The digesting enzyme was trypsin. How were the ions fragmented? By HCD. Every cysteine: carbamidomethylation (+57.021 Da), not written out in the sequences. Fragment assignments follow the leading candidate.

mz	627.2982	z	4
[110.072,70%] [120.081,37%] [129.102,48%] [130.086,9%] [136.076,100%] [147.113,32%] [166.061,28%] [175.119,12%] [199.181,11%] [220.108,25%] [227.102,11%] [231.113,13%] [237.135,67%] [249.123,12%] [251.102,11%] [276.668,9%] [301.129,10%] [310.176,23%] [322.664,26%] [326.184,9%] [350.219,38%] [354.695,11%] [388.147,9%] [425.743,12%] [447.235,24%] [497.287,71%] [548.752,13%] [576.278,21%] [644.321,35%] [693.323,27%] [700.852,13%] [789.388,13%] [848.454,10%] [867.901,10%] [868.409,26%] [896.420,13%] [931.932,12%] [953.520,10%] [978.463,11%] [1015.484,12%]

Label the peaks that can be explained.
ion	m/z
y1	147.11
y2	310.18
y3	447.24
y4	576.28
y6	789.39
y8	1015.48
y14++	867.90
y15++	896.42
y16++	931.93
b2	237.14
b3	350.22
b4	497.29
b5	644.32
b5++	322.66
y1-H2O	129.10
y1-NH3	130.09
internal PE	227.10
internal HY	301.13
H immonium	110.07
F immonium	120.08
Y immonium	136.08

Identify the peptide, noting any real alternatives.
VHLFM[Oxidation]AGGYDDRIPENVEHYK 0.99